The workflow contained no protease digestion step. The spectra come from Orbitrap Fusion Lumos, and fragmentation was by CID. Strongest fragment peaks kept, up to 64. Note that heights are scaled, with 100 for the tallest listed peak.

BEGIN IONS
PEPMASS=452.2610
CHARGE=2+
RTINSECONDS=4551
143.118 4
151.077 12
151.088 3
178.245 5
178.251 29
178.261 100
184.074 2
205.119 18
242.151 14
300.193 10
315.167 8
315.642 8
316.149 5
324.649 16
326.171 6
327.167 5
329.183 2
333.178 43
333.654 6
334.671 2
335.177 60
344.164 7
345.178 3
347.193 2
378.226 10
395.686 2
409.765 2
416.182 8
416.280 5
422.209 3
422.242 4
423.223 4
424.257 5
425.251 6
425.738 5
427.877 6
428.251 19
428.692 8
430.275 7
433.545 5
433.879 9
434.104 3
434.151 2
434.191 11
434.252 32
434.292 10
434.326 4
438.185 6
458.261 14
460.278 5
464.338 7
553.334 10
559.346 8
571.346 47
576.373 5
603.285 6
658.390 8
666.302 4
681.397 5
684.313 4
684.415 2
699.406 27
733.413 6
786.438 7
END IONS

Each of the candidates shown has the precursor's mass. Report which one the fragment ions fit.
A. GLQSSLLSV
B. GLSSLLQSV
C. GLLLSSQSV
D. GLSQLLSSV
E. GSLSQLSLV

B
Count of matched b and y ions: 4 for A, 9 for B, 6 for C, 4 for D and 3 for E.

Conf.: confident
Peak annotations: 143.118 -> a2+; 205.119 -> y2+; 315.167 -> y3-H2O+; 316.149 -> y3-NH3+; 327.167 -> b4-H2O+; 329.183 -> internal LQS; 333.178 -> y3+; 345.178 -> b4+; 428.251 -> y4-H2O+; 458.261 -> b5+; 553.334 -> b6-H2O+; 559.346 -> y5+; 571.346 -> b6+; 681.397 -> b7-H2O+; 699.406 -> b7+; 733.413 -> y7+; 786.438 -> b8+